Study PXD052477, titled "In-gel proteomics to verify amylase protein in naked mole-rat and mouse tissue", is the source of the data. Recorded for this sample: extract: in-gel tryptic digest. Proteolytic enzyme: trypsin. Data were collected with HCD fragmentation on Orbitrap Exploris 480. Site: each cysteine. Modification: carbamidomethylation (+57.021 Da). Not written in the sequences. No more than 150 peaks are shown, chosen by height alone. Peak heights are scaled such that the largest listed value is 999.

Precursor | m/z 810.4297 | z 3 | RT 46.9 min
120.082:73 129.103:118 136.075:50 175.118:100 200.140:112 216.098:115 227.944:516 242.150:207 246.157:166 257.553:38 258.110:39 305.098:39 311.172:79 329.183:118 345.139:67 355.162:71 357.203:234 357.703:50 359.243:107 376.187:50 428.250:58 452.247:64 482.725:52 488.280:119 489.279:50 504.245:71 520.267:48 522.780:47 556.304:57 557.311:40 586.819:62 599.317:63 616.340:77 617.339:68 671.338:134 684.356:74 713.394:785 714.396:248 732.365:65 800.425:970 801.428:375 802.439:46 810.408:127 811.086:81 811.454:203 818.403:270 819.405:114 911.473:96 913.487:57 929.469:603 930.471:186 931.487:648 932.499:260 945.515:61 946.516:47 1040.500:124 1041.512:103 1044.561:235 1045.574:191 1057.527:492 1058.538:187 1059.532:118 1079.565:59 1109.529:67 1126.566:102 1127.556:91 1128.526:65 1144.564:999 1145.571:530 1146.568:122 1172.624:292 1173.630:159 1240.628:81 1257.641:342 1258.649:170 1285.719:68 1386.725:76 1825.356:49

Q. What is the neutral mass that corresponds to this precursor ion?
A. 2428.267 Da, the result of (m/z minus 1.00728) times 3.

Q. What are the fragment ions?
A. 1144.564 = y10, 800.425 = y7, 713.394 = y6, 931.487 = b9, 929.469 = y8, 1145.571 = y10 isotope, 1057.527 = y9, 801.428 = y7 isotope, 1257.641 = y11, 1172.624 = b11, 818.403 = b8, 714.396 = y6 isotope, 1044.561 = b10, 357.203 = y6^2+, 242.150 = int. LQ, 1058.538 = y9 isotope, 930.471 = y8 isotope, 1258.649 = y11 isotope, 246.157 = y2, 1173.630 = b11 isotope, 671.338 = b7, 1040.500 = y9-NH3, 1146.568 = y10 2nd isotope, 488.280 = y4, 329.183 = b3, 216.098 = int. SQ, 819.405 = b8 isotope, 200.140 = b2, 359.243 = y3, 1126.566 = y10-H2O, 175.118 = y1, 911.473 = y8-H2O, 1240.628 = y11-NH3, 311.172 = b3-H2O, 616.340 = y5, 684.356 = y12-H2O^2+, 120.082 = immonium F, 355.162 = int. PQE, 1285.719 = b12, 345.139 = int. SQE, 599.317 = y5-NH3, 586.819 = b11^2+, 428.250 = b4, 556.304 = b6, 913.487 = b9-H2O, 357.703 = y6^2+ isotope, 376.187 = int. DFI, 520.267 = y9-H2O^2+, 522.780 = b10^2+, 557.311 = b6 isotope, 258.110 = int. QE

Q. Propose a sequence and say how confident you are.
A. AKEVGADFILQISQESPQEIAR, 99%

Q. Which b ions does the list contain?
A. b2, b3, b4, b6, b7, b8, b9, b10, b11 and b12.